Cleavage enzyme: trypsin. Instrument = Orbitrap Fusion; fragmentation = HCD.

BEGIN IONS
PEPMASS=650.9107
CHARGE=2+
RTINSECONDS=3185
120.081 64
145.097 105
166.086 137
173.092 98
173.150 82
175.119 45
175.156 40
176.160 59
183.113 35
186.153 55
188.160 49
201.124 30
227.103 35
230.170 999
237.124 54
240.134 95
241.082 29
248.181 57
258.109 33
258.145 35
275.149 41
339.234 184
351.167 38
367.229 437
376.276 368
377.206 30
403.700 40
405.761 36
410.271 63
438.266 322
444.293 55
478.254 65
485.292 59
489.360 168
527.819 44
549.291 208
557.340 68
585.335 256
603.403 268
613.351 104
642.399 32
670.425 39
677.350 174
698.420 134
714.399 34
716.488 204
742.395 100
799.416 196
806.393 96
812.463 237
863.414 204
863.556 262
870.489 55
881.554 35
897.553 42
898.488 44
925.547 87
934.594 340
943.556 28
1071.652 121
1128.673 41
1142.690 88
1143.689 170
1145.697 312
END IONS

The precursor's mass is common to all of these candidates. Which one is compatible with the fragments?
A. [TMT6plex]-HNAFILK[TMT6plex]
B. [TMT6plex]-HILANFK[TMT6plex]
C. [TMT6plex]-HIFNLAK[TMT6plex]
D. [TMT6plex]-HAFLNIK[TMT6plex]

It is D, [TMT6plex]-HAFLNIK[TMT6plex].

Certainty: very strong, 99%
Fragment ions:
- y1 +K[TMT6plex], 376.276
- y2 +I, 489.360
- y3 +N, 603.403
- y4 +L, 716.488
- y5 +F, 863.556
- y6 +A, 934.594
- b1 +[TMT6plex]-H, 367.229
- b2 +A, 438.266
- b3 +F, 585.335
- b4 +L, 698.420
- b5 +N, 812.463
- b6 +I, 925.547
- a1, 339.234
- a2, 410.271
- a3, 557.340
- a4, 670.425
- a6, 897.553
- prec-NH3++, 642.399
- F immonium, 120.081
- intact tag, 230.170